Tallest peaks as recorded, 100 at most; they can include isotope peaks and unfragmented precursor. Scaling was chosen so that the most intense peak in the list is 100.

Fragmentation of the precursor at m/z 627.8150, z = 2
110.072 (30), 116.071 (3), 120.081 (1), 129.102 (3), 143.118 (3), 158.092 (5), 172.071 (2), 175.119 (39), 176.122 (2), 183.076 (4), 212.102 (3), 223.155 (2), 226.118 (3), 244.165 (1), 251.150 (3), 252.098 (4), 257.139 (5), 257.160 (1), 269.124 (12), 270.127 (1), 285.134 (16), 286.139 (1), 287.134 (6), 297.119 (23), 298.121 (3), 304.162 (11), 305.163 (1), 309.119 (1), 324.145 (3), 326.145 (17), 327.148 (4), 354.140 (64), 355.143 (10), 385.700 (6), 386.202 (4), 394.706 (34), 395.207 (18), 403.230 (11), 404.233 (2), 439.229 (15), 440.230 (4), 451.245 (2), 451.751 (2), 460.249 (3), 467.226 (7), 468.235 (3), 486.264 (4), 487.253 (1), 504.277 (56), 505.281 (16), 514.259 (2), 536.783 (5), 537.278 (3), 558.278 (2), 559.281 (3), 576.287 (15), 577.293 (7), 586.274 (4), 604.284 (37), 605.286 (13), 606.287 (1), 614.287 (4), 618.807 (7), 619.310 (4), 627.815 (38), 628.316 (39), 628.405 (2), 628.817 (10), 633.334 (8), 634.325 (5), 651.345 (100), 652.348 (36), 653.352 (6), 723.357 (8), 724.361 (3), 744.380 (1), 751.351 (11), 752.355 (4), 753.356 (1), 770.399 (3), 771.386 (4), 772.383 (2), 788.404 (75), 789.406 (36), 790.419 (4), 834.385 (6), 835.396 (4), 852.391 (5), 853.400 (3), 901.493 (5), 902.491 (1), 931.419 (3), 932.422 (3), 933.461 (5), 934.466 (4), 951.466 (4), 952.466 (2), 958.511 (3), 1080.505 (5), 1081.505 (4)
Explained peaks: 175.119 (y1), 304.162 (y2), 403.230 (y3), 504.277 (y4), 651.345 (y5), 788.404 (y6), 394.706 (y6²⁺), 901.493 (y7), 451.245 (y7²⁺), 958.511 (y8), 536.783 (y10²⁺), 183.076 (b2), 297.119 (b4), 354.140 (b5), 467.226 (b6), 604.284 (b7), 751.351 (b8), 852.391 (b9), 951.466 (b10), 1080.505 (b11), 158.092 (y1-NH3), 287.134 (y2-NH3), 486.264 (y4-H2O), 487.253 (y4-NH3), 633.334 (y5-H2O), 634.325 (y5-NH3), 770.399 (y6-H2O), 385.700 (y6-H2O²⁺), 586.274 (b7-H2O), 834.385 (b9-H2O), 933.461 (b10-H2O), 212.102 (a3), 269.124 (a4), 326.145 (a5), 439.229 (a6), 576.287 (a7), 723.357 (a8), 618.807 (precursor-H2O²⁺), 627.815 (precursor²⁺), 172.071 (internal-GGG), 223.155 (internal-IH-CO), 251.150 (internal-IH), 257.139 (internal-HF-CO), 285.134 (internal-HF), 110.072 (immonium H), 120.081 (immonium F), 176.122 (y1 iso1), 270.127 (a4 iso1), 286.139 (internal-HF iso1), 298.121 (b4 iso1), 305.163 (y2 iso1), 327.148 (a5 iso1), 355.143 (b5 iso1), 386.202 (y6-H2O²⁺ iso1), 395.207 (y6²⁺ iso1), 404.233 (y3 iso1), 440.230 (a6 iso1), 451.751 (y7²⁺ iso1), 505.281 (y4 iso1), 577.293 (a7 iso1), 605.286 (b7 iso1), 606.287 (b7 iso2), 619.310 (precursor-H2O²⁺ iso1), 628.316 (precursor²⁺ iso1), 628.817 (precursor²⁺ iso2), 652.348 (y5 iso1), 653.352 (y5 iso2), 724.361 (a8 iso1), 752.355 (b8 iso1), 753.356 (b8 iso2), 789.406 (y6 iso1), 853.400 (b9 iso1), 902.491 (y7 iso1), 934.466 (b10-H2O iso1), 952.466 (b10 iso1), 1081.505 (b11 iso1)
Putative IDs:
  (-17.03)-QAGGGIHFTVER (prob. 0.99)
Error: +0.1 ppm
Share of listed intensity explained: 94%
From protein: Probable imidazolonepropionase (AMDHD1, Q96NU7)
Position in protein: 114-125
Protein's organism: Homo sapiens

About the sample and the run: The origin of the sample is Homo sapiens. Ion dissociation was performed by HCD.